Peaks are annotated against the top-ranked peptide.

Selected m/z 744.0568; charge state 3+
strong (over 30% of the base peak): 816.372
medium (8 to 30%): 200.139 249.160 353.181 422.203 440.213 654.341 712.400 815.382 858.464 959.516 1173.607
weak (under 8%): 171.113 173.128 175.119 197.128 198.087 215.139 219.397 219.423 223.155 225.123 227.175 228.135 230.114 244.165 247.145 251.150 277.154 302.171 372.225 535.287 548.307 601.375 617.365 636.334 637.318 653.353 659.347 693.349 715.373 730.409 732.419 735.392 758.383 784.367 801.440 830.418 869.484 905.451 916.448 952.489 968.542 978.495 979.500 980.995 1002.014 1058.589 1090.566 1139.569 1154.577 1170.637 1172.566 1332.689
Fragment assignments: 175.119 is y1 +R, 601.375 is y5, 730.409 is y6 +E, 801.440 is y7 +A, 858.464 is y8 +G, 959.516 is y9 +T, 1058.589 is y10 +V, 1173.607 is y11 +D, 952.489 is y18(2+), 1002.014 is y19(2+) +V, 228.135 is b2 +[Carbamidomethyl]-GL, 1172.566 is b11, 636.334 is b12(2+) +V, 715.373 is b14(2+) +TG, 712.400 is y6-18, 1154.577 is b11-18, 200.139 is a2, 230.114 is int(TGA)
ID: [Carbamidomethyl]-GLVSSDELAKDVTGAEALLER
Match probability: 0.65
Other contenders: GLVSSDELAK[Carbamidomethyl]DVTGAEALLER (0.05)
Precursor neutral mass: 2229.149 Da

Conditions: The sample under study is from Homo sapiens. Recorded for this sample: material: medulla oblongata; clinical group: normal. Proteins were proteolysed with trypsin. Precursors were fragmented using HCD; instrument: Q Exactive HF.